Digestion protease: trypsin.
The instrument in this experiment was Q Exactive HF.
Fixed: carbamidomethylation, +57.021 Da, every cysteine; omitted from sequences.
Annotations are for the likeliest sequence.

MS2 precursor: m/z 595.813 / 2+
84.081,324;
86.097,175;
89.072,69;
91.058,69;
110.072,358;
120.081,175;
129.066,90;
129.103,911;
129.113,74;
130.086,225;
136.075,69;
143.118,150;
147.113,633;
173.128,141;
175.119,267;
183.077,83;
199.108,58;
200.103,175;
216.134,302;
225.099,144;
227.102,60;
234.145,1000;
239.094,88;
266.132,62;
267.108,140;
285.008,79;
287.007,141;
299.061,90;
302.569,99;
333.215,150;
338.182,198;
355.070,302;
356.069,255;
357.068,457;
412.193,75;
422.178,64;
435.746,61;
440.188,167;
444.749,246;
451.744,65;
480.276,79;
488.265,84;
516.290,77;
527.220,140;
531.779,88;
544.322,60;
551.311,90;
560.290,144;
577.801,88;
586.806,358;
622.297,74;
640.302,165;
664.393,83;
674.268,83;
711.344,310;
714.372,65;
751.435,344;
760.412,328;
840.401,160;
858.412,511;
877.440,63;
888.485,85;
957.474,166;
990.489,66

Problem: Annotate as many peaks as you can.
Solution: {"147.113": "y1+ +K", "234.145": "y2+ +S", "333.215": "y3+ +V", "480.276": "y4+ +F", "551.311": "y5+ +A", "664.393": "y6+ +I", "751.435": "y7+ +S", "888.485": "y8+ +H", "444.749": "y8++", "488.265": "y9++ +S", "531.779": "y10++ +S", "560.290": "y11++ +G", "129.066": "b2+ +AG", "440.188": "b5+ +SSH", "527.220": "b6+ +S", "640.302": "b7+ +I", "711.344": "b8+ +A", "858.412": "b9+ +F", "957.474": "b10+ +V", "129.103": "y1-H2O+", "130.086": "y1-NH3+", "216.134": "y2-H2O+", "435.746": "y8-H2O++", "422.178": "b5-H2O+", "622.297": "b7-H2O+", "840.401": "b9-H2O+", "412.193": "a5+", "586.806": "parent-H2O++", "225.099": "int. SH", "338.182": "int. HSI", "84.081": "K-NH3 immonium", "86.097": "L/I immonium", "110.072": "H immonium", "120.081": "F immonium"}

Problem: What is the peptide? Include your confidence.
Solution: AGSSHSIAFVSK
ID confidence: 99%